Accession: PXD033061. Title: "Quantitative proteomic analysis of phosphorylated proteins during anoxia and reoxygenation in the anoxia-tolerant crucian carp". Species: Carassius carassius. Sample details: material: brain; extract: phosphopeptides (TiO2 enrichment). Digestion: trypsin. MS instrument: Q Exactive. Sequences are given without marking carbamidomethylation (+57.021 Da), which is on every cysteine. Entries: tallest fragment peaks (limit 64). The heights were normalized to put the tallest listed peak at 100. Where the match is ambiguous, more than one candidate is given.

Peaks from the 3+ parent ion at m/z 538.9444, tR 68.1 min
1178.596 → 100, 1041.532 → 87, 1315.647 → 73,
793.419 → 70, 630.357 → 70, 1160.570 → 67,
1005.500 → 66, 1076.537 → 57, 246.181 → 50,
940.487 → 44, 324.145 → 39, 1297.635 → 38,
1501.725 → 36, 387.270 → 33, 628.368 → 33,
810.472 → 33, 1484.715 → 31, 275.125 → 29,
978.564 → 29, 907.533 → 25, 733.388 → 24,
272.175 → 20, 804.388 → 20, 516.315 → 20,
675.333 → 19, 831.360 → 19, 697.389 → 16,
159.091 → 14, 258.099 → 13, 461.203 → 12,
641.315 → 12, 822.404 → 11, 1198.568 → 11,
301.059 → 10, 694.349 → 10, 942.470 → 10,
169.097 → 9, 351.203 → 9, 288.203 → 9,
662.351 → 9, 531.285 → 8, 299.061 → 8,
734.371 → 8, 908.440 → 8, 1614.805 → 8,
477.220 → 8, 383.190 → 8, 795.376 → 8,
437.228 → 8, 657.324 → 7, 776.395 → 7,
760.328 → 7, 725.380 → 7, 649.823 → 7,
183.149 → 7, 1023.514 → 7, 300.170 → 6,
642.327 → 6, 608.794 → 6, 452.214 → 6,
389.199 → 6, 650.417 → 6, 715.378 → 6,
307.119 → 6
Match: IWHHTFYNELRV (0.99)
Modifications: none; Precursor mass error: +0.7 ppm; Explained intensity: 61%; Bond coverage: 9 of 11; Cleavage: one end was not made by the enzyme; Stretches of unproven order: L10-V12
Explained peaks:
y3: 387.270
y4: 516.315
y5: 630.357
y6: 793.419
y7: 940.487
y8: 1041.532
y9: 1178.596
y10: 1315.647
y11: 1501.725
b2: 300.170
b3: 437.228
b5: 675.333
b6: 822.404
y6-17: 776.395
y8-18: 1023.514
y9-18: 1160.570
y10-18: 1297.635
y10-17^2: 649.823
y11-17: 1484.715
b5-18: 657.324
b6-18: 804.388
a2: 272.175
precursor: 1614.805
internal HH: 275.125
internal WH: 324.145
internal WHH: 461.203
imm. W: 159.091